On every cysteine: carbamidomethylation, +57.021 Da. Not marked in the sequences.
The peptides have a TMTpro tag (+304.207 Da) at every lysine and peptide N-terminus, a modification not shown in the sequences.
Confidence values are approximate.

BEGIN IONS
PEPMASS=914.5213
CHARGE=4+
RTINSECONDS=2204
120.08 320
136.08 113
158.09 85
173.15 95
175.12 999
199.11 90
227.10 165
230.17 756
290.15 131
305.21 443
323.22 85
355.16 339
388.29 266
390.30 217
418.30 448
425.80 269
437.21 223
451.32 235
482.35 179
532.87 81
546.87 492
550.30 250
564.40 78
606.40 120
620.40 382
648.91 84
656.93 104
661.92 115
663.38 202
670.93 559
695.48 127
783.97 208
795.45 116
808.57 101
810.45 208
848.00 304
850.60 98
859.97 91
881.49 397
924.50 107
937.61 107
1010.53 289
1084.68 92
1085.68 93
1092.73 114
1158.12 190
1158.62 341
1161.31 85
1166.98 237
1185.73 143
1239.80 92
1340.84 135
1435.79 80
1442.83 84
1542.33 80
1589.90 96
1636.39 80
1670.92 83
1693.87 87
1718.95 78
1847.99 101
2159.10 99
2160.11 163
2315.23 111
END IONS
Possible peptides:
- IKIEFTPEQIEEFKEAFLLFDR (confidence 0.99)
Modifications: only the fixed ones
Molecular formula: C154[13C]21H271N31[15N]6O46
Matched intensity: 71%
Backbone bonds with an ion: 20 of 21
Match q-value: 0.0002
Protein match: Myosin light chain 3 (Myl3, P09542)
Position in protein: 51-72
Organism: Mus musculus
Order not fixed by the main ion series: P7-E8
Identified fragments: 120.08 [imm(F)]; 158.09 [y1-NH3+]; 175.12 [y1+]; 199.11 [internal TP]; 227.10 [internal PE]; 290.15 [y2+]; 305.21 [tag ion]; 355.16 [internal PEQ]; 390.30 [a1+]; 418.30 [b1+]; 425.80 [b2++]; 437.21 [y3+]; 482.35 [b3++]; 546.87 [b4++]; 550.30 [y4+]; 620.40 [b5++]; 661.92 [b6-H2O++]; 663.38 [y5+]; 670.93 [b6++]; 783.97 [b8++]; 795.45 [y10++]; 810.45 [y6+]; 848.00 [b9++]; 850.60 [b2+]; 859.97 [y11++]; 881.49 [y7+]; 924.50 [y12++]; 1010.53 [y8+]; 1092.73 [b4+]; 1158.12 [y16++]; 1158.62 [y16++ isotope]; 1239.80 [b5+]; 1340.84 [b6+]; 1442.83 [y9+]; 1589.90 [y10+]; 1718.95 [y11+]; 1847.99 [y12+]; 2315.23 [y16+]

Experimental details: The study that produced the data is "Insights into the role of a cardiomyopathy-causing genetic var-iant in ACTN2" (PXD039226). The sample comes from Mus musculus. Sample details: strain: C57BL/6J; material: embryonic heart ventricle; time: embryonic day 15.5; multiplexed genotypes: wild type and homozygous Actn2 p.Met228Thr (6 each). The protease here was trypsin. Spectra were acquired on Q Exactive HF.